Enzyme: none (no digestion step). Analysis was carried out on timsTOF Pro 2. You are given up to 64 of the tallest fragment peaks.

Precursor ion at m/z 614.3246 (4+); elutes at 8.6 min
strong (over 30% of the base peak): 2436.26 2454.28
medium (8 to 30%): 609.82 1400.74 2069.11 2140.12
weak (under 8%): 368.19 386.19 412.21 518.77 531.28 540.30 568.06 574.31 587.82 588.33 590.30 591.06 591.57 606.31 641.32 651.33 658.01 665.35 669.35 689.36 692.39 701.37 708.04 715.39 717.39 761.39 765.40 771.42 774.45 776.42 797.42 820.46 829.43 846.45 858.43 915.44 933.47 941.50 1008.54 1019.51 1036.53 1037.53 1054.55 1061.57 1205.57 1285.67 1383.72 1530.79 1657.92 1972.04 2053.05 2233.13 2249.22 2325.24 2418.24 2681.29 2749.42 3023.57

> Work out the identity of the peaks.
b4-18 at 368.19, b4 at 386.19, int. PGKE at 412.21, b10-18^2+ at 518.77, y9^2+ at 531.28, y10^2+ at 587.82, parent-18^4+ at 609.82, b7-17 at 651.33, y17^3+ at 658.01, int. PGKEKE at 669.35, y12-17^2+ at 692.39, y6 at 717.39, y13^2+ at 765.40, b8 at 797.42, y14-18^2+ at 820.46, y14^2+ at 829.43, y7 at 846.45, y8-18 at 915.44, y8 at 933.47, b10-18 at 1036.53, b10-17 at 1037.53, b10 at 1054.55, y9 at 1061.57, y11-18 at 1285.67, y12-17 at 1383.72, y12 at 1400.74, y14 at 1657.92, y17 at 1972.04, y18 at 2069.11, y19 at 2140.12, b20-18 at 2233.13, y21 at 2325.24, parent at 2454.28

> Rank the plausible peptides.
EGKAPGKEKEPELKSETRQQKG
Estimated confidence: 99%

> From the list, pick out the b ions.
b4, b8 and b10.